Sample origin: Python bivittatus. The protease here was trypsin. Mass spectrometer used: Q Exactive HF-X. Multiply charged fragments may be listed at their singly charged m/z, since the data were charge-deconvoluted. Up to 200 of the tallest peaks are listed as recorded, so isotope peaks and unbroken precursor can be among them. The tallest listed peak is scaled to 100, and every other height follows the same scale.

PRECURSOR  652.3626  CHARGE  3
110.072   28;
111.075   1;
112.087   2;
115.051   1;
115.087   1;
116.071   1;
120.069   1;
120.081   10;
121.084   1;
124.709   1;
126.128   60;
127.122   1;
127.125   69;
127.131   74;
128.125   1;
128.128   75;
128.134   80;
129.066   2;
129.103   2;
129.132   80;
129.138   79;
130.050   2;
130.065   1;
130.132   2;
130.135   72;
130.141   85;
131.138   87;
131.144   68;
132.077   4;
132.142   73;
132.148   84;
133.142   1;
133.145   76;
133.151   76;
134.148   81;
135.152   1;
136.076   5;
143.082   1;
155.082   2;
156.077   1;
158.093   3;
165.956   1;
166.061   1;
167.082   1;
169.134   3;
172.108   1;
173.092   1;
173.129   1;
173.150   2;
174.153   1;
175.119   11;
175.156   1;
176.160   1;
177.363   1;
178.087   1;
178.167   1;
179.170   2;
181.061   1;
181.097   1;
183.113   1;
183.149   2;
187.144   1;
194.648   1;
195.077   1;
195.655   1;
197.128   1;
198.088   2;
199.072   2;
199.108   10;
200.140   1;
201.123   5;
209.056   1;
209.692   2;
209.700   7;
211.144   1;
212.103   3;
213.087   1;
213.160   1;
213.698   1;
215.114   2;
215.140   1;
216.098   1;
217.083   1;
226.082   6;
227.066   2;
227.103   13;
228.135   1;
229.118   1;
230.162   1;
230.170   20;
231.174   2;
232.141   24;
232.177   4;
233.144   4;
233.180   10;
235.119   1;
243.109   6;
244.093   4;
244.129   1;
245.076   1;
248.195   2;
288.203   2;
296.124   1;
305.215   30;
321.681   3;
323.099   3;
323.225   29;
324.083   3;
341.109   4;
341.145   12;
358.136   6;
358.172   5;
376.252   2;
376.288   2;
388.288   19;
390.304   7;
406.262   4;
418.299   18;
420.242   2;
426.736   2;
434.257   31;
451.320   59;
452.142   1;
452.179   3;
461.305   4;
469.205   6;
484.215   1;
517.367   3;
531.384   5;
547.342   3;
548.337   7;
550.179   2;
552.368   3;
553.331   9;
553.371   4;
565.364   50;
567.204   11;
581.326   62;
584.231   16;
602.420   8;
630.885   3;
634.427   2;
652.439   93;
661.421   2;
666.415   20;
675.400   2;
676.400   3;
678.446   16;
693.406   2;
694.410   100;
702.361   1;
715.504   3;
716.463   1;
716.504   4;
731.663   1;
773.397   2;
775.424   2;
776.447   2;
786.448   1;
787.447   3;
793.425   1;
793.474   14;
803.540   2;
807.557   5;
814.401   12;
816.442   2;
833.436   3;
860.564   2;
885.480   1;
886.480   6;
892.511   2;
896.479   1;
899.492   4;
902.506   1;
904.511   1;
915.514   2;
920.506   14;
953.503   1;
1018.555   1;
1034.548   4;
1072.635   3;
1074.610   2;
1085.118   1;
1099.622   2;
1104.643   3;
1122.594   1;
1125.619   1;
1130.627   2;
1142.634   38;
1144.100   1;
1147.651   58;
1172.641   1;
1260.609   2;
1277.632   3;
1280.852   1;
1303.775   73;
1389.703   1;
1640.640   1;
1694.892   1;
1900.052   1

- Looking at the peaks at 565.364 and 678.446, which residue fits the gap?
  Peak-to-peak difference 113.082; matches leucine or isoleucine (L/I), residue mass 113.084.

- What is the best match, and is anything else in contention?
  (+304.21)-EFLPENQDINK(+304.21)
Certainty: 99%

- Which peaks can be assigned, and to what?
  Imm-F = 120.081; Imm-F isotope = 121.084; tag reporter = 126.128; tag reporter = 127.122; tag reporter = 127.125; tag reporter = 127.131; tag reporter = 128.125; tag reporter = 128.128; tag reporter = 128.134; tag reporter = 129.132; tag reporter = 129.138; tag reporter = 130.132; tag reporter = 130.135; tag reporter = 130.141; tag reporter = 131.138; tag reporter = 131.144; tag reporter = 132.142; tag reporter = 132.148; tag reporter = 133.142; tag reporter = 133.145; tag reporter = 133.151; tag reporter = 134.148; tag reporter = 135.152; tag ion = 305.215; int. PEN = 341.145; int. NQD = 358.136; a1+ = 406.262; b1+ = 434.257; y1+ = 451.320; int. PENQ = 469.205; y2-NH3+ = 548.337; a2+ = 553.331; y2+ = 565.364; b2+ = 581.326; int. PENQD = 584.231; y3-NH3+ = 661.421; a3+ = 666.415; b3-H2O+ = 676.400; y3+ = 678.446; b3+ = 694.410; y4-NH3+ = 776.447; y4+ = 793.474; a5+ = 892.511; y5-NH3+ = 904.511; b5+ = 920.506; y6-NH3+ = 1018.555; b6+ = 1034.548; b8-NH3+ = 1260.609; b8+ = 1277.632

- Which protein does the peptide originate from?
  Eukaryotic translation initiation factor 4 gamma 1 isoform X1 (EIF4G1, A0A9F5MUZ6), residues 1401 to 1411.

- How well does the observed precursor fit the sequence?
  Referenced to the computed m/z of 652.3625, the error is +0.1 ppm.

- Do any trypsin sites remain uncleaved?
  Count: 0.